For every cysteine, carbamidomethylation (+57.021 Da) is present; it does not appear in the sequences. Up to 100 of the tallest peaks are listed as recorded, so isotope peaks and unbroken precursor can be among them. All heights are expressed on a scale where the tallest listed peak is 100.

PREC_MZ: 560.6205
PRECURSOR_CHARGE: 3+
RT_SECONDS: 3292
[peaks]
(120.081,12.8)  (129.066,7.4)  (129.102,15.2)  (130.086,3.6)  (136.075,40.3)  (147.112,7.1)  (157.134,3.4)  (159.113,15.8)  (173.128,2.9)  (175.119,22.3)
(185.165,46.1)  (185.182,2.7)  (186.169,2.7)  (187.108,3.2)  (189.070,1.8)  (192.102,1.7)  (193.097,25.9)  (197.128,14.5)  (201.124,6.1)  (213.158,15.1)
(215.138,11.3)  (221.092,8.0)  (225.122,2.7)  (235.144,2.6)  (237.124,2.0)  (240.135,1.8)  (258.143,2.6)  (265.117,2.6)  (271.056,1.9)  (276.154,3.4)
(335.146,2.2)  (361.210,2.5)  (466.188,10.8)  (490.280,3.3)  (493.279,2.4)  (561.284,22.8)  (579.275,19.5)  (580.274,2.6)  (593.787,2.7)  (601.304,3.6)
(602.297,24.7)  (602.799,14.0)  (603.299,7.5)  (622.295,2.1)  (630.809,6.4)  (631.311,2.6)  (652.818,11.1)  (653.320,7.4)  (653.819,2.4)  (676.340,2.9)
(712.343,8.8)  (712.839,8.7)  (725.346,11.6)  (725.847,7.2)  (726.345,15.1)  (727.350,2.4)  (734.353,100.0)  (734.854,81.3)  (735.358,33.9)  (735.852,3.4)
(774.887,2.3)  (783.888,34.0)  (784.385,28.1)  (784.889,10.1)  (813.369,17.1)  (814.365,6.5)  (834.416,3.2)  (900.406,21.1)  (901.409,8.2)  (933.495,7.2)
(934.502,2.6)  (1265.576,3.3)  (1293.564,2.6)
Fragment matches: -
Interpretation: no peptide assigned

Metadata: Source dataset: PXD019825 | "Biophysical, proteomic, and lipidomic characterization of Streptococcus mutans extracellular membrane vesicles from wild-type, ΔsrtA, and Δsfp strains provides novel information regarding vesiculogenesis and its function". The sample originates from Streptococcus mutans serotype C. Sample details: material: cytoplasmic membrane; medium: Terleckyj defined medium; genotype: srtA deletion. Protease for the digest: trypsin. MS instrument: Q Exactive HF.